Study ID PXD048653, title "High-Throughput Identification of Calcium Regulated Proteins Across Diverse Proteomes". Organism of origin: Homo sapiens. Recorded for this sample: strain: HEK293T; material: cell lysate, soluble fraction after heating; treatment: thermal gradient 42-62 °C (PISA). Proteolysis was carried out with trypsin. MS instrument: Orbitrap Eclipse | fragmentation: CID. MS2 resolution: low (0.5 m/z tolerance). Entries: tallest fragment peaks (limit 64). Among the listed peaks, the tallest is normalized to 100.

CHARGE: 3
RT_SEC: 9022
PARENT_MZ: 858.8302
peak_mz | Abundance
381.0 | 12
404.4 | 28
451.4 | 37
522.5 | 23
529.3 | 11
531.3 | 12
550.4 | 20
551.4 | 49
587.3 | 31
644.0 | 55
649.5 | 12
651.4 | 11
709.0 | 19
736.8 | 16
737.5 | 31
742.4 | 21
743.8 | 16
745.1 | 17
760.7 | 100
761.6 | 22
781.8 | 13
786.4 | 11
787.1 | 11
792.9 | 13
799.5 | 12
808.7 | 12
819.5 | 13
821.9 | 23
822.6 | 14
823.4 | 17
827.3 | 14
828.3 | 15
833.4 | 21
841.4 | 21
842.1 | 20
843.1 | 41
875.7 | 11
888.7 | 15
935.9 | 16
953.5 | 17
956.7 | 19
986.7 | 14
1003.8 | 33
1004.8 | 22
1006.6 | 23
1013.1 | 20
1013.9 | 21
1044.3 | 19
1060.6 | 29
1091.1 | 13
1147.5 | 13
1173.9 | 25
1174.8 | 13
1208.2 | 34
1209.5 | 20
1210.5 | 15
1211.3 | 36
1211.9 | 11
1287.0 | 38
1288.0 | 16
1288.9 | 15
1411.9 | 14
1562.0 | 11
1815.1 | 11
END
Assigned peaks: 451.4 -> y1+ +K[TMTpro], 550.4 -> y2+ +V, 760.7 -> y4+ +PI, 381.0 -> y4++, 888.7 -> y5+ +Q, 1003.8 -> y6+ +D, 404.4 -> b1+ +[TMTpro]-V, 1060.6 -> b7+, 1173.9 -> b8+ +L, 1287.0 -> b9+ +I, 644.0 -> b9++, 786.4 -> b12++ +EGV, 1815.1 -> b14+ +DQ, 956.7 -> b15++ +P, 1013.1 -> b16++ +I, 986.7 -> y6-NH3+, 743.8 -> b5+ or y4-NH3+, 761.6 -> y4+ isotope, 1004.8 -> y6+ isotope, 1174.8 -> b8+ isotope, 1288.0 -> b9+ isotope
Peptide call: [TMTpro]-VPAGNW[Dioxidation]VLIEGVDQPIVK[TMTpro] (very likely)
Modifications: a TMTpro tag on the N-terminus, dioxidation on W6 and a TMTpro tag on K18; Share of listed intensity explained: 41%; Bonds covered: 10 of 17; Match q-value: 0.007; Source protein: 116 kDa U5 small nuclear ribonucleoprotein component (EFTUD2, Q15029); Location: 544-561; Taxon: Homo sapiens; Observed mass: 2573.469 Da; Order not shown by the fragments: P2-V7, E10-V12